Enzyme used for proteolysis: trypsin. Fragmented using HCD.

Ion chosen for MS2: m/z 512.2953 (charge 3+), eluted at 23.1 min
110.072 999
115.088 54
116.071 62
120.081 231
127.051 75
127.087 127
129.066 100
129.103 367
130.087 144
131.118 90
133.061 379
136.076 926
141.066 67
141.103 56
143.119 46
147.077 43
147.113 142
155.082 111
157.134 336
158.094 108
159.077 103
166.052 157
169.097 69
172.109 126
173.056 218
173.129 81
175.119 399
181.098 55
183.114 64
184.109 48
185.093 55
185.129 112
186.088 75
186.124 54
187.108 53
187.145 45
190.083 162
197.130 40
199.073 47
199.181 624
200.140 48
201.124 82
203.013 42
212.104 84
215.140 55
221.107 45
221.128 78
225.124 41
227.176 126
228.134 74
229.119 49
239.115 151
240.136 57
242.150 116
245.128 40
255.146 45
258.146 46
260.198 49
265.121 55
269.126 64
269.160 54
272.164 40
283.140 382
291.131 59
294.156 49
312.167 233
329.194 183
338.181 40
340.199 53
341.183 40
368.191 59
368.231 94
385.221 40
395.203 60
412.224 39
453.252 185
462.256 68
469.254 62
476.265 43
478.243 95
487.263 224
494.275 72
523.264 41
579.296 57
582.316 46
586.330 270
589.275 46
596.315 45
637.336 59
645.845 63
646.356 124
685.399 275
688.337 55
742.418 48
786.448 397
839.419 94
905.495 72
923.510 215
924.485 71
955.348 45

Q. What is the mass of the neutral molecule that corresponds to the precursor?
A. The calculation (m/z − 1.00728) × 3 returns 1533.864 Da.

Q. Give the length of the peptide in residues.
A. The peptide is 15 residues long.

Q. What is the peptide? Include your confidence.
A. ILQTGVHTVVGTPGR
Posterior probability: 0.99
Next best: nothing close

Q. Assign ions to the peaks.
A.
* 110.072 = immonium H
* 199.181 = a2
* 175.119 = y1
* 786.448 = y8
* 685.399 = y7
* 586.330 = y6
* 312.167 = y3-NH3
* 487.263 = y5
* 923.510 = y9
* 453.252 = y9-H2O 2+
* 329.194 = y3
* 227.176 = b2
* 158.094 = y1-NH3
* 905.495 = y9-H2O
* 462.256 = y9 2+
* 645.845 = y13-H2O 2+
* 469.254 = y5-H2O
* 395.203 = int. TGVH
* 240.136 = int. TGV-H2O
* 294.156 = int. GVH
* 258.146 = int. TGV
* 582.316 = y12-NH3 2+
* 338.181 = int. VHT

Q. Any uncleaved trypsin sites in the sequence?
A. No missed cleavages.

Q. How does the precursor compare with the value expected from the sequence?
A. Theory gives m/z 512.2949; the error is then +0.9 ppm.

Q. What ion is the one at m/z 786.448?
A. m/z 786.448 is y8: the last 8 residues (TVVGTPGR), charge 1+.

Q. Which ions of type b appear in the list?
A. b2.